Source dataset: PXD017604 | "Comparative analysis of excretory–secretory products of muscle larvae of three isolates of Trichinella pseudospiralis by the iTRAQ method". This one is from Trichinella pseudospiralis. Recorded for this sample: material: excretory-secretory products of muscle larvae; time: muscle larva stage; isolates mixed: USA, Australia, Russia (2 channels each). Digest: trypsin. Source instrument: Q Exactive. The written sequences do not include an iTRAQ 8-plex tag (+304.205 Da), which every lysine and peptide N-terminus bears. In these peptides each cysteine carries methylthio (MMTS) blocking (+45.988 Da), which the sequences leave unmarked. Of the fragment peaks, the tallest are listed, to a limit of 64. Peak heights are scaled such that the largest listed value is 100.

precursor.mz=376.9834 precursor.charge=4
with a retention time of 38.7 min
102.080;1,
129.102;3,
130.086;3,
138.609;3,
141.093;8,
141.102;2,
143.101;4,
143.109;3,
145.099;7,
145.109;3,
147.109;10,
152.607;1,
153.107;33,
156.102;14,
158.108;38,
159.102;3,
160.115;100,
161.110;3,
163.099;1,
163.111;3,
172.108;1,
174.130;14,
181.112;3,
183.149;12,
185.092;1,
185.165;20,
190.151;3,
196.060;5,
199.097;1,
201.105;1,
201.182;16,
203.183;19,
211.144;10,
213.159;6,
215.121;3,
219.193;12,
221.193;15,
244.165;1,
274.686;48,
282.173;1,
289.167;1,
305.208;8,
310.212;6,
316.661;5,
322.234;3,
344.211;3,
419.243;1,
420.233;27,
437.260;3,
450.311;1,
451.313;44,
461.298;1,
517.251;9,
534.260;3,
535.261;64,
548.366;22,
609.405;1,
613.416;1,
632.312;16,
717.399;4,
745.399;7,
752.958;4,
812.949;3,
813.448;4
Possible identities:
- DDPIVLPK (confidence 0.99)
Monoisotopic mass: 1503.9122 Da
Precursor error: -5.1 ppm
Matched intensity: 37%
Bond coverage: 6 of 7
Measured neutral mass: 1503.904 Da
Residues whose order the peaks leave open: V5-L6
Peak identities: 274.686 [y_2^2], 305.208 [tag ion], 420.233 [b_1], 451.313 [y_1], 517.251 [b_2-H2O], 535.261 [b_2], 548.366 [y_2], 632.312 [b_3], 717.399 [a_4], 745.399 [b_4], 752.958 [precursor^2]